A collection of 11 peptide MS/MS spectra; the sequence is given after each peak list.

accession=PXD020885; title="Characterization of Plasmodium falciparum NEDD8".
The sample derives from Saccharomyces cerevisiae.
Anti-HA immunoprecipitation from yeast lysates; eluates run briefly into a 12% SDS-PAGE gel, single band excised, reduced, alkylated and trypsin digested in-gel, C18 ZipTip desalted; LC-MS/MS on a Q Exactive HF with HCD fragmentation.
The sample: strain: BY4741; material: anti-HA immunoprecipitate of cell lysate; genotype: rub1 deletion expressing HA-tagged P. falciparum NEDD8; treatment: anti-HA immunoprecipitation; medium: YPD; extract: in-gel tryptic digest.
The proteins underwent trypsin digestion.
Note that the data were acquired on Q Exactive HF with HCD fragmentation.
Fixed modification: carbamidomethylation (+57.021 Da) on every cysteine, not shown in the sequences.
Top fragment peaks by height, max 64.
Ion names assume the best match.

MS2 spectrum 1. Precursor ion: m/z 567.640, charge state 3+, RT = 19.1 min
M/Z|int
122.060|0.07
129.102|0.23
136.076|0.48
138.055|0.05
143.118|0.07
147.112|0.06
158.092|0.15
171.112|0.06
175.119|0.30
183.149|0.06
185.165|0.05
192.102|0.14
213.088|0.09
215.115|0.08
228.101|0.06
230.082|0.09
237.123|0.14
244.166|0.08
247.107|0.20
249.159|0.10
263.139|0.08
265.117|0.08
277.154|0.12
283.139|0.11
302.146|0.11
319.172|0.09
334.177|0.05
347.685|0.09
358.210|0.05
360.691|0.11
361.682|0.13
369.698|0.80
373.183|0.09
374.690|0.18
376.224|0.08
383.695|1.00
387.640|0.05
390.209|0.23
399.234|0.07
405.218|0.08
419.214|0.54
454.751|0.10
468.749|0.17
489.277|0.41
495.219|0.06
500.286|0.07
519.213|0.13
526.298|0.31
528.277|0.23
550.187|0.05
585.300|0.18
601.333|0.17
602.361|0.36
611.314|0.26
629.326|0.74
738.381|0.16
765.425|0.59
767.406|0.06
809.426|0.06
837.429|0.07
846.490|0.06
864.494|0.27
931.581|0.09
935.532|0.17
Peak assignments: {"y1 +R": 175.12, "y3 +SG": 319.17, "y4 +A": 390.21, "y5 +V": 489.28, "y6 +L": 602.36, "y7 +Y": 765.43, "y8 +V": 864.49, "y9 +A": 935.53, "b3 +RLE": 399.23, "b4 +E": 528.28, "b5 +T": 629.33, "b6^2 +H": 383.70, "b7^2 +A": 419.21, "b8^2 +V": 468.75, "y1-NH3": 158.09, "y2-NH3": 215.12, "y3-NH3": 302.15, "y4-NH3": 373.18, "y8-H2O": 846.49, "b5-H2O": 611.31, "b6-H2O^2": 374.69, "a4": 500.29, "a5": 601.33, "internal AV-CO": 143.12, "internal AV": 171.11, "internal YL-CO": 249.16, "internal VY": 263.14, "internal YL": 277.15, "internal AVY": 334.18, "internal VYL": 376.22, "imm Y": 136.08}
Possible identities:
  RLEETHAVYLVASGR (very high)

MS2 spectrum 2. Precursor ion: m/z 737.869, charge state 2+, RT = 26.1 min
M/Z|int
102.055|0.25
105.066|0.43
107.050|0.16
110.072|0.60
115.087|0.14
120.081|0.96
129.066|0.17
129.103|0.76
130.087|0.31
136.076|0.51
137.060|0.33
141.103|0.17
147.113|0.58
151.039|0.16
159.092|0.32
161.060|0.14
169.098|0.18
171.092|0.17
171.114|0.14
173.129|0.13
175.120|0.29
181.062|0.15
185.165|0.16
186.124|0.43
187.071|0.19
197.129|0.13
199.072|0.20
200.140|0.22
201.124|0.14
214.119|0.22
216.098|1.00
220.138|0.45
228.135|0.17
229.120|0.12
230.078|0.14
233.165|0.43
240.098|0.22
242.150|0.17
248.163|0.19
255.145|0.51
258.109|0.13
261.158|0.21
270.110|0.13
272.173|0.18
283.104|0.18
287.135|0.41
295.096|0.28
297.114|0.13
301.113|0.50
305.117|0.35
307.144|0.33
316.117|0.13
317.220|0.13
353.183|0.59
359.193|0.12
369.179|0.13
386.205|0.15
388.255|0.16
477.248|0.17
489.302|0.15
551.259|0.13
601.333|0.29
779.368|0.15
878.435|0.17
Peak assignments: {"y1 +K": 147.11, "y2 +C": 307.14, "y4 +GI": 477.25, "b2 +AD": 187.07, "b3 +N": 301.11, "y1-H2O": 129.10, "y1-NH3": 130.09, "b3-H2O": 283.10}
Possible identities:
  ADNLLLDQDGICK (high)

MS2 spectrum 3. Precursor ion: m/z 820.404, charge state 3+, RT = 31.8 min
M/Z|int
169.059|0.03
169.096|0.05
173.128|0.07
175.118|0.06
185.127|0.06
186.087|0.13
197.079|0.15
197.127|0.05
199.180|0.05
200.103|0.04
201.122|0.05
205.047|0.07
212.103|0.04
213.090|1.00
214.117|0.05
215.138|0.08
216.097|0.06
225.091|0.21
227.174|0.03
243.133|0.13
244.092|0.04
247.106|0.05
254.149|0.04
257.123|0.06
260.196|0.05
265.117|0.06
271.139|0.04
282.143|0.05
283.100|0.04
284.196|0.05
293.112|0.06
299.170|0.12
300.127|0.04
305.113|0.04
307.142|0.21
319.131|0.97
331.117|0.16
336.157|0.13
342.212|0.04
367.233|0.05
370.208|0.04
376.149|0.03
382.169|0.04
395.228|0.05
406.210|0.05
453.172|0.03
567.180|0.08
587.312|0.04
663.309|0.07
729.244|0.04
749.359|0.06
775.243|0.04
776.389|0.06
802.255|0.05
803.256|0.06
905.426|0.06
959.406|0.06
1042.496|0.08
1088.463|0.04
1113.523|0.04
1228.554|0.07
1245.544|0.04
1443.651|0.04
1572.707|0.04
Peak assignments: {"y2 +CK": 307.14, "y3 +V": 406.21, "y5 +EQ": 663.31, "y6 +I": 776.39, "y7 +E": 905.43, "y8 +H": 1042.50, "y9 +A": 1113.52, "y10 +D": 1228.55, "b2 +LA": 185.13, "b4 +QG": 370.21, "a4": 342.21}
Possible identities:
  LAQGLIEYETLDAHEIEQVCK (high)

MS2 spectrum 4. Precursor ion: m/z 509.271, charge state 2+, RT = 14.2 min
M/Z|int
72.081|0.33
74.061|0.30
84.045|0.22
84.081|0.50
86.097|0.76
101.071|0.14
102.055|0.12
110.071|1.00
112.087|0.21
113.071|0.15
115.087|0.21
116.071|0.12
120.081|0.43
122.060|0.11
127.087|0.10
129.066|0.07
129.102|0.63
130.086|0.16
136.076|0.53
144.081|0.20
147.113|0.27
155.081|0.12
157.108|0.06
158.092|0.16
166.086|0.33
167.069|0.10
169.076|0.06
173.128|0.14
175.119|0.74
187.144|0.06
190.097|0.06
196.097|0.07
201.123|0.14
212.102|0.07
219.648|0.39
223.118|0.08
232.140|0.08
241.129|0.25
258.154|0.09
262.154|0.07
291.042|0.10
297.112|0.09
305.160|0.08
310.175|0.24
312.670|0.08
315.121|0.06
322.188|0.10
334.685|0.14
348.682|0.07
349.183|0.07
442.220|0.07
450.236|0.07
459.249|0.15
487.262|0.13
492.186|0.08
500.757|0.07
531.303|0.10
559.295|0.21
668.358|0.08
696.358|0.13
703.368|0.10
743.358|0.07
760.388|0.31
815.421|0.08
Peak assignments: {"y1 +R": 175.12, "y2 +F": 322.19, "y3 +H": 459.25, "y5 +PF": 703.37, "y6 +G": 760.39, "b2 +TR": 258.15, "b5 +GPF": 559.30, "b6 +H": 696.36, "b6^2": 348.68, "y1-H2O": 157.11, "y1-NH3": 158.09, "y2-NH3": 305.16, "y3-NH3": 442.22, "y6-NH3": 743.36, "y7-NH3^2": 450.24, "b2-NH3": 241.13, "a1": 74.06, "a5": 531.30, "a6": 668.36, "parent-NH3^2": 500.76, "imm H": 110.07, "imm R-NH3": 112.09, "imm F": 120.08}
Possible identities:
  TRGPFHFR (very high)

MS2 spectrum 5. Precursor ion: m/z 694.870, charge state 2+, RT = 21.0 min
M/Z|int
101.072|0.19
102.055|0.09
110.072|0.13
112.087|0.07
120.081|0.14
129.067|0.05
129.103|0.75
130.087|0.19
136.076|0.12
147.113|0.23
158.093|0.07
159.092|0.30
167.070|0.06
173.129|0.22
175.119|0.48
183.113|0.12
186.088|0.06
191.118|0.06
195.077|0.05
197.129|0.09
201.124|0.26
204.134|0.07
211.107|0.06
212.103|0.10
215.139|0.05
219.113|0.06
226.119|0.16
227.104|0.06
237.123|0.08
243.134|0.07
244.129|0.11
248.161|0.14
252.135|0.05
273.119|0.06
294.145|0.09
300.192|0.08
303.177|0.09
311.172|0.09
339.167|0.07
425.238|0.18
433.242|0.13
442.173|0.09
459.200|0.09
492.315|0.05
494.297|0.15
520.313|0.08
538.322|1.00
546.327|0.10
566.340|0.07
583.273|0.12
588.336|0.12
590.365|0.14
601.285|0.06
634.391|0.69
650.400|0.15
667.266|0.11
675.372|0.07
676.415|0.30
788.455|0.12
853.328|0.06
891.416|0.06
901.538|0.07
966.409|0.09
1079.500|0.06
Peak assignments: {"y1 +K": 147.11, "y2 +T": 248.16, "y4 +GQ": 433.24, "y5 +L": 546.33, "y6 +E": 675.37, "y7 +L": 788.46, "y8 +L": 901.54, "b5": 601.29, "y1-H2O": 129.10, "y1-NH3": 130.09, "b5-H2O": 583.27, "a1": 102.06, "imm Q": 101.07}
Possible identities:
  EDDKLLELGQTK (high)

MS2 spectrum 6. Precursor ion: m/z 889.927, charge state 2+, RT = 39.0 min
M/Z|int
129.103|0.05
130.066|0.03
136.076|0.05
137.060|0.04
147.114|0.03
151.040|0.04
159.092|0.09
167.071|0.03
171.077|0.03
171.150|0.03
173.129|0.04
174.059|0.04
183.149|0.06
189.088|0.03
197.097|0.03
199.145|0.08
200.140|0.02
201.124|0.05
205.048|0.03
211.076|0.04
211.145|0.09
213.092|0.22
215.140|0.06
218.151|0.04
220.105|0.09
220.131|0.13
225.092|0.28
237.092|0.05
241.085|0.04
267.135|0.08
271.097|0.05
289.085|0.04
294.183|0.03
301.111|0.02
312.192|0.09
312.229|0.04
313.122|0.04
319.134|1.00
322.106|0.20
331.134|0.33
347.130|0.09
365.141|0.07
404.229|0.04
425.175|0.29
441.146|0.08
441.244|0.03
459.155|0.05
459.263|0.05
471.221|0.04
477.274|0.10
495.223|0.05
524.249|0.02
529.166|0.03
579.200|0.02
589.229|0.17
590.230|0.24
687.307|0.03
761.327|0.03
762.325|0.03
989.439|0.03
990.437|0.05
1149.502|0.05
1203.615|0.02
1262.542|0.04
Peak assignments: {"y1 +K": 147.11, "y2 +A": 218.15, "y3 +W": 404.23, "y10": 1203.62, "b1 +(ac)-M": 174.06, "b2 +D": 289.09, "b11": 1262.54, "y1-H2O": 129.10, "y2-H2O": 200.14, "y2-NH3": 201.12, "b4-H2O": 459.16, "imm Y": 136.08, "imm W": 159.09}
Possible identities:
  (ac)-MDTSVYSHALDIWAK (high)

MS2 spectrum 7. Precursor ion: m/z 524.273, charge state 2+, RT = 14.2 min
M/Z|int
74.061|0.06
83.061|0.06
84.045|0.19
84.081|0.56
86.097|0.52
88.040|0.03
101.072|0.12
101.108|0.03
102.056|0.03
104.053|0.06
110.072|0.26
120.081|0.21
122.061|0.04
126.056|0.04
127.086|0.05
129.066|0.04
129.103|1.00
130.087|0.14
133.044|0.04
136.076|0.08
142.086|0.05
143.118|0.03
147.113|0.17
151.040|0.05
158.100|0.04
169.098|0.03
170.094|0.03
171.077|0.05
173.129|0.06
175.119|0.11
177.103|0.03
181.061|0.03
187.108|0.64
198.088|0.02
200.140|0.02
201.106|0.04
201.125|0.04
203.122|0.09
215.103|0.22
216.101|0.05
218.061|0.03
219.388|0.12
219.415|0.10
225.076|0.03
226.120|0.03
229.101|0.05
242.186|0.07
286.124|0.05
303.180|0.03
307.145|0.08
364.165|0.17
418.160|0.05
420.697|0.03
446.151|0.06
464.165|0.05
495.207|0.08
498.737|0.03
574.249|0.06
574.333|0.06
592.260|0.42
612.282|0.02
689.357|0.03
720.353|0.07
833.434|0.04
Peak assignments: {"y1 +K": 147.11, "y2 +C": 307.15, "y3 +G": 364.17, "y4 +M": 495.21, "y5 +P": 592.26, "y6 +K": 720.35, "y7 +L": 833.43, "b2 +DV": 215.10, "y1-H2O": 129.10, "y1-NH3": 130.09, "a1": 88.04, "a2": 187.11, "internal PMG": 286.12, "internal PMGC": 446.15, "imm K-NH3": 84.08, "imm L/I": 86.10, "imm K": 101.11, "imm M": 104.05, "imm C(cam)": 133.04}
Possible identities:
  DVLKPMGCK (very high)

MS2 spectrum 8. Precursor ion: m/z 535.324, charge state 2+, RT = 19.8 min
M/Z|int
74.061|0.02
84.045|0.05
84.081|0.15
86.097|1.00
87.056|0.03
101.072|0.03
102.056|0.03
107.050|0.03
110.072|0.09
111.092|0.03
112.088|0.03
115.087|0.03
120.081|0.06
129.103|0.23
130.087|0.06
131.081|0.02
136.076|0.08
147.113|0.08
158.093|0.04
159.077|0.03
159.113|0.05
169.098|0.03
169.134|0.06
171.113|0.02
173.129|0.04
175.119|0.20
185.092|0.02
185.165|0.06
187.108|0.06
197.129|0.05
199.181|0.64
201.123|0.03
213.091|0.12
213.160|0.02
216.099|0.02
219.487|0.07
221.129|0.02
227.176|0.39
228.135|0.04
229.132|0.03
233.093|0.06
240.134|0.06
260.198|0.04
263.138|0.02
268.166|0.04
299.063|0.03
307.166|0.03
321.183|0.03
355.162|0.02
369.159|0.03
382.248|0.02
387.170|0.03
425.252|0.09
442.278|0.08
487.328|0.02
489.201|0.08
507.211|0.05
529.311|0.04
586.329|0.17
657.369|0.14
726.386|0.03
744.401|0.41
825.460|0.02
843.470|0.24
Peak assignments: {"y1 +R": 175.12, "y4 +PVA": 442.28, "y5 +S": 529.31, "y6 +G": 586.33, "y7 +A": 657.37, "y8 +S": 744.40, "y9 +V": 843.47, "b2 +LL": 227.18, "y1-NH3": 158.09, "y2-NH3": 229.13, "y4-NH3": 425.25, "y8-H2O": 726.39, "y9-H2O": 825.46, "a2": 199.18, "internal SA-CO": 131.08, "internal SA": 159.08, "internal VS-CO": 159.11, "internal VS-H2O": 169.10, "internal PV-CO": 169.13, "internal VA": 171.11, "internal SP": 185.09, "internal LV-CO": 185.17, "internal VS": 187.11, "internal PV": 197.13, "internal LV": 213.16, "internal SAG": 216.10, "internal PVA": 268.17, "imm L/I": 86.10, "imm R-NH3": 112.09}
Possible identities:
  LLVSAGSPVAR (very high)

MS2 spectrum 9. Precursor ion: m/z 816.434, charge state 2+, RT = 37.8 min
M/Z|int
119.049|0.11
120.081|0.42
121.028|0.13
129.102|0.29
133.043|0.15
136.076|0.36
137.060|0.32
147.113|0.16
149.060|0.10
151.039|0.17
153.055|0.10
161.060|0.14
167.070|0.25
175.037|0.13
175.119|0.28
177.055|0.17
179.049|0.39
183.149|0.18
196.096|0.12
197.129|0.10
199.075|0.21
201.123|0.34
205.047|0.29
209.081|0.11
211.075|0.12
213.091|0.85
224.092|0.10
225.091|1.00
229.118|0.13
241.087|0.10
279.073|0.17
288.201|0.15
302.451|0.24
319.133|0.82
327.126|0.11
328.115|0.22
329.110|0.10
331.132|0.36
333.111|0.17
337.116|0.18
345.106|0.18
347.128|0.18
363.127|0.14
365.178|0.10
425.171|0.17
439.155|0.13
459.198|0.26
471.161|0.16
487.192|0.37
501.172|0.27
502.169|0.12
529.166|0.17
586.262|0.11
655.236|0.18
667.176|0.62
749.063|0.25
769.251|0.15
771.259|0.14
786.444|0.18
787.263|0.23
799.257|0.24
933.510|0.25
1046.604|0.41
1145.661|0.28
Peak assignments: {"y1 +R": 175.12, "y2 +L": 288.20, "y7": 786.44, "y8 +F": 933.51, "y9 +L": 1046.60, "y10 +V": 1145.66, "b4": 487.19, "b5 +V": 586.26, "a4": 459.20, "imm F": 120.08}
Possible identities:
  SDFHVLFAVAQELR (high)

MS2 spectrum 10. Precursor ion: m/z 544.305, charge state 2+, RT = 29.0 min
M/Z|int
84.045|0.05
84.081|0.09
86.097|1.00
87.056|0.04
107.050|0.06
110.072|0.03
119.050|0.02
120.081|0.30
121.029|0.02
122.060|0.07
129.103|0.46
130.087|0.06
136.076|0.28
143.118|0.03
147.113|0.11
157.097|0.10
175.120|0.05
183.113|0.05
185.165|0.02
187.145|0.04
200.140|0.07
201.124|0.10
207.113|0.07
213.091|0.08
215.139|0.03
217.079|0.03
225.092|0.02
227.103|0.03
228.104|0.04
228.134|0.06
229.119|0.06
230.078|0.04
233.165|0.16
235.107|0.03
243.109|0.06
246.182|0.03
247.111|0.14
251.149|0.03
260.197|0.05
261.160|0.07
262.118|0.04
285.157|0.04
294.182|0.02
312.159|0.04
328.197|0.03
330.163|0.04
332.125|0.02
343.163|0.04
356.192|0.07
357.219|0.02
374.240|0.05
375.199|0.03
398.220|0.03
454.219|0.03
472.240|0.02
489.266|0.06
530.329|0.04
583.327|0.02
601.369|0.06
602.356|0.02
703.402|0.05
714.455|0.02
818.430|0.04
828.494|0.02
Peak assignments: {"y1 +K": 147.11, "y2 +L": 260.20, "y3 +N": 374.24, "y4 +D": 489.27, "y5 +I": 602.36, "y6 +T": 703.40, "y7 +D": 818.43, "b2 +GV": 157.10, "y1-NH3": 130.09, "y3-NH3": 357.22, "y4-NH3": 472.24, "a2": 129.10, "internal TI-CO": 187.15, "internal NL-CO": 200.14, "internal LD-CO": 201.12, "internal TI": 215.14, "internal NL": 228.13, "internal LD": 229.12, "internal DN": 230.08, "internal IDN": 343.16, "imm K-NH3": 84.08, "imm L/I": 86.10, "imm N": 87.06}
Possible identities:
  GVLDTIDNLK (very high)

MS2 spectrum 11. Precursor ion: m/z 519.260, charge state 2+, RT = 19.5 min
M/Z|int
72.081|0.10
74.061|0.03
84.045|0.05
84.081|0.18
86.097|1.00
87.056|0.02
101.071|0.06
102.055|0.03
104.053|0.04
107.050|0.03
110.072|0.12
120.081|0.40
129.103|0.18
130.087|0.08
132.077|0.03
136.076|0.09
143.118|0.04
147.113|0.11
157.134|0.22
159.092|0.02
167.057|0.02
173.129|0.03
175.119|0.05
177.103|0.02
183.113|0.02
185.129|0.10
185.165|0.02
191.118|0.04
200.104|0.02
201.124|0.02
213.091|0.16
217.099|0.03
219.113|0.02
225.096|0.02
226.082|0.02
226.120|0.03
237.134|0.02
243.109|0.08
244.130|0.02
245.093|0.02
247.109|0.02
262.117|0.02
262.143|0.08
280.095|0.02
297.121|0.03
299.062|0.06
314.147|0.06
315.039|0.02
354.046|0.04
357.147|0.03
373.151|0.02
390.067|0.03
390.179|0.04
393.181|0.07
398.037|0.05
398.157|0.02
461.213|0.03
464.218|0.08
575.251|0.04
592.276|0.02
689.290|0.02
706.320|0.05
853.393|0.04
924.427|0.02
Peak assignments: {"y1 +K": 147.11, "y2 +D": 262.14, "y3 +M": 393.18, "y4 +A": 464.22, "y5 +Q": 592.28, "y6 +N": 706.32, "y7 +F": 853.39, "y8 +A": 924.43, "b2 +LA": 185.13, "y1-H2O": 129.10, "y1-NH3": 130.09, "y2-H2O": 244.13, "y5-NH3": 575.25, "y6-NH3": 689.29, "a2": 157.13, "internal AF-CO": 191.12, "internal QA": 200.10, "internal AF": 219.11, "internal NQ": 243.11, "internal FN": 262.12, "internal NQA": 314.15, "internal FNQ": 390.18, "internal AFNQ": 461.21, "imm Q-NH3": 84.05, "imm K-NH3": 84.08, "imm L/I": 86.10, "imm N": 87.06, "imm Q": 101.07, "imm M": 104.05, "imm F": 120.08}
Possible identities:
  LAFNQAMDK (very high)